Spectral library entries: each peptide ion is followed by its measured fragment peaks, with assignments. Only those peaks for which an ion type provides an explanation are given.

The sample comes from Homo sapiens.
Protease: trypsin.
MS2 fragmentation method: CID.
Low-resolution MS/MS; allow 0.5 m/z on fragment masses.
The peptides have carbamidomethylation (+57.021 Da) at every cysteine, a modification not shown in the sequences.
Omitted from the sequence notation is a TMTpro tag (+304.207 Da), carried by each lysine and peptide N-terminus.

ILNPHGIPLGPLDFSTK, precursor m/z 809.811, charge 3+
418.31 15 b1
440.31 18 b5(2+)
451.36 19 y1
468.79 95 b6(2+)
525.32 71 b7(2+)
531.43 10 b2
552.37 16 y2
584.83 12 y8(2+)
630.40 16 b9(2+)
639.46 28 y3
645.46 67 b3
646.49 18 b3 isotope
658.95 23 b10(2+)
689.90 100 y10(2+)
742.53 7 b4
746.47 6 y11(2+)
763.93 11 b12(2+)
774.93 7 y12(2+)
786.50 45 y4
787.53 11 y4 isotope
821.49 10 b13(2+)
879.53 21 b5
880.49 6 b5 isotope
891.94 8 y14(2+)
894.98 10 b14(2+)
901.53 21 y5
902.50 6 y5 isotope
936.55 17 b6
937.58 6 b6 isotope
938.52 8 b15(2+)
1021.64 14 a7
1049.66 92 b7
1050.64 33 b7 isotope
1111.66 33 y7
1112.62 12 y7 isotope
1168.62 30 y8
1169.61 12 y8 isotope
1281.68 5 y9
1378.75 83 y10
1379.72 43 y10 isotope
Estimated confidence: 0.99

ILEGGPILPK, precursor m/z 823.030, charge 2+
433.26 5 y1-18
451.25 8 y1
452.25 2 y1 isotope
548.34 100 y2
660.44 10 b3
661.42 10 y3
774.43 98 b5 or y4
871.59 57 y5
984.59 10 b7
985.57 16 y7
986.51 8 y7 isotope
1097.64 23 b8
Estimated confidence: 0.85
Could also be: IELGGPILPK, 0.15